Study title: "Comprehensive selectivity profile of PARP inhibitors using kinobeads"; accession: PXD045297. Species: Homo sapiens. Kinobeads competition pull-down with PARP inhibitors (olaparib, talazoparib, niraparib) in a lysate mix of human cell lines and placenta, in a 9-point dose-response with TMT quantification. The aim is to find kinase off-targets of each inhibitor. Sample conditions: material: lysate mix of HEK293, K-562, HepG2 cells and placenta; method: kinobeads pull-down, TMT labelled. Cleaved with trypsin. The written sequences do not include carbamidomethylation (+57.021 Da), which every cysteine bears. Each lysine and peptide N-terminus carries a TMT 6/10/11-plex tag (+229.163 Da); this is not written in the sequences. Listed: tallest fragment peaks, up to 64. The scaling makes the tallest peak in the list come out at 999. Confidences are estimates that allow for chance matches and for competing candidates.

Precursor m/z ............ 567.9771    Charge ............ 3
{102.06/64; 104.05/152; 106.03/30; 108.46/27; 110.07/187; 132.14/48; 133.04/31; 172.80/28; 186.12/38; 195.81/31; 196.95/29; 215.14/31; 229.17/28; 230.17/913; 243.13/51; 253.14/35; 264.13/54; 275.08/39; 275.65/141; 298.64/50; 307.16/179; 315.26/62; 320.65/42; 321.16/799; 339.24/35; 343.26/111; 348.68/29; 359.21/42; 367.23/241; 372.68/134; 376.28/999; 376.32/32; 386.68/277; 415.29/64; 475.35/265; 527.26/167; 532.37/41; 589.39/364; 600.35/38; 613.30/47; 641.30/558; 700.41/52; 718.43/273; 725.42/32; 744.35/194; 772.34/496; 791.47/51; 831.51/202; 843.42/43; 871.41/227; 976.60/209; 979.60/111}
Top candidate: HCNMVLENVK (99%)
Molecular formula: C67[13C]8H126N18[15N]2O20S2
Calculated monoisotopic mass: 1700.9108 Da
Mass error: -0.8 ppm
Intensity explained: 80%
From protein: Small nuclear ribonucleoprotein Sm D2 (SNRPD2, P62316)
Organism: Homo sapiens
Neutral mass: 1700.909 Da
Stretches of unproven order: none
What each peak is: 102.06 = imm E, 104.05 = imm M, 110.07 = imm H, 133.04 = imm C(cam), 215.14 = internal-LE-CO, 230.17 = tag ion, 243.13 = internal-LE, 264.13 = b2^2+, 275.08 = internal-CN, 321.16 = b3^2+, 339.24 = a1, 367.23 = b1, 376.28 = y1, 386.68 = b4^2+, 475.35 = y2, 527.26 = b2, 589.39 = y3, 613.30 = a3, 641.30 = b3, 700.41 = y4-H2O, 718.43 = y4, 744.35 = a4, 772.34 = b4, 831.51 = y5, 843.42 = a5, 871.41 = b5